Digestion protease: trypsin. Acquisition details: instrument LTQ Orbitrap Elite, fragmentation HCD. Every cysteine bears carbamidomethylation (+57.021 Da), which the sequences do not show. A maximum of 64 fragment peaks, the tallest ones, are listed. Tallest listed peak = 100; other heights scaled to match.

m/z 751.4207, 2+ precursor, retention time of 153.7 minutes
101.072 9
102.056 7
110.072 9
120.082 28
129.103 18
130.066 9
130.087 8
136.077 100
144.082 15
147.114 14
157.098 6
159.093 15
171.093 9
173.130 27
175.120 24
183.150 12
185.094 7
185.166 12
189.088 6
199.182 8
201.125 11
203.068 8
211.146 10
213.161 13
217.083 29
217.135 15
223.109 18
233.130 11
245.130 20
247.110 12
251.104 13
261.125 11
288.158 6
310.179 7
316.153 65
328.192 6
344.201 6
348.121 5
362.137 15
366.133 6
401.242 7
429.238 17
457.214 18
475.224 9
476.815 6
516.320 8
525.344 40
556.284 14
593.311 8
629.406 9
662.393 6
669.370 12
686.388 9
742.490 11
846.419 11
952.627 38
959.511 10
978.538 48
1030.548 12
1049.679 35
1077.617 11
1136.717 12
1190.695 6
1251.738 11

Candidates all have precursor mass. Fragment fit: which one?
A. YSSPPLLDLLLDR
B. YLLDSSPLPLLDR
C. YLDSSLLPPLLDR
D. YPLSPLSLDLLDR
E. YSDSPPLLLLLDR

Answer: E

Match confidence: secure, 99%
Ions assigned:
136.077,imm. Y
525.344,y9++
952.627,y8+
1049.679,y9+
175.120,y1+
223.109,a2+
251.104,b2+
1136.717,y10+
1251.738,y11+
742.490,y6+
629.406,y5+
516.320,y4+
366.133,b3+
476.815,y8++
348.121,b3-H2O+